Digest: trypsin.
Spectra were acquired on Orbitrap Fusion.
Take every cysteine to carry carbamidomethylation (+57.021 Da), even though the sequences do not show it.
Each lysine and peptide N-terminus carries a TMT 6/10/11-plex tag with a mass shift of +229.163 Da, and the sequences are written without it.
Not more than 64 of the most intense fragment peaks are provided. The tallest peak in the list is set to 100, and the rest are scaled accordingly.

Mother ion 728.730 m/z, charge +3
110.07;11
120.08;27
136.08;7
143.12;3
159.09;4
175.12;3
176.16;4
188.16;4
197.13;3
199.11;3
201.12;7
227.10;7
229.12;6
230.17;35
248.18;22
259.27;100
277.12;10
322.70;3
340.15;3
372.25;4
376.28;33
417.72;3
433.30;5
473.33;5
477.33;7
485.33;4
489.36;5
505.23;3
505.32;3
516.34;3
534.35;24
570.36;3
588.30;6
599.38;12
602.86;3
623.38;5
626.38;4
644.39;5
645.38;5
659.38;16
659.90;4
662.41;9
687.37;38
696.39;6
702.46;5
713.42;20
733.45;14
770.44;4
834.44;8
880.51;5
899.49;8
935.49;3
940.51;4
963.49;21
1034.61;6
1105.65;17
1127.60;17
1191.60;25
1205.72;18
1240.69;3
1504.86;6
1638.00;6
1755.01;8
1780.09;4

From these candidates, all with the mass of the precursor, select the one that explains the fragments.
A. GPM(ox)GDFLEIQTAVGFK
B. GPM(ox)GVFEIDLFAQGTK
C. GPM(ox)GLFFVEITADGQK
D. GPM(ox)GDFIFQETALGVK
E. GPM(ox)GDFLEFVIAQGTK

Choose B, GPM(ox)GVFEIDLFAQGTK. Looking at matched b and y ions, we get 3 for A, 11 for B, 2 for C, 3 for D and 7 for E.

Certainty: high, 98%
What each peak is: 120.08: imm(F); 230.17: whole tag; 322.70: y4-18^2; 376.28: y1; 477.33: y2; 505.23: int FEID; 516.34: y3-18; 534.35: y3; 588.30: b4; 623.38: b5-64; 644.39: y4-18; 645.38: y4-17; 659.38: a5; 662.41: y4; 687.37: b5; 733.45: y5; 770.44: b6-64; 834.44: b6; 880.51: y6; 899.49: b7-64; 935.49: a7; 963.49: b7; 1127.60: b9-64; 1191.60: b9; 1240.69: b10-64